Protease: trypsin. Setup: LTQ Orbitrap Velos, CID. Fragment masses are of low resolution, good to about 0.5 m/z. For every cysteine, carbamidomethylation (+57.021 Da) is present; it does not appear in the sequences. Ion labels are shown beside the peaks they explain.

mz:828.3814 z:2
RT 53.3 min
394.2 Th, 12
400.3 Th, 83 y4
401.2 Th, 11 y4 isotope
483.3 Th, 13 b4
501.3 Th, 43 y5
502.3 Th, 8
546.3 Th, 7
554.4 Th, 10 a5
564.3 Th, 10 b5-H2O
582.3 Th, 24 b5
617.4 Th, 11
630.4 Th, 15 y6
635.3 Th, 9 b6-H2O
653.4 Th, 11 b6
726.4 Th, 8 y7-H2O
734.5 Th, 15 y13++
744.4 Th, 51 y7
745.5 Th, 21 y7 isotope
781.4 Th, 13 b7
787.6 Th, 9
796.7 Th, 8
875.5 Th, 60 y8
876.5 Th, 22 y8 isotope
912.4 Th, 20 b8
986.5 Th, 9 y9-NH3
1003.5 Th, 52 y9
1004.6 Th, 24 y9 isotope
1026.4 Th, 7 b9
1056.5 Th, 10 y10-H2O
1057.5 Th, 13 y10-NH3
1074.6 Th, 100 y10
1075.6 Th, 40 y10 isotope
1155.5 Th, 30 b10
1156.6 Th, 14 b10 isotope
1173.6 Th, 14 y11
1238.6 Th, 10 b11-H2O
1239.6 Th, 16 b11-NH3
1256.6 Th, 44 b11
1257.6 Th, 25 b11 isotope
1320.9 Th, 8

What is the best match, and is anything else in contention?
1. STM(+15.99)FVAQMNETPGAR, secure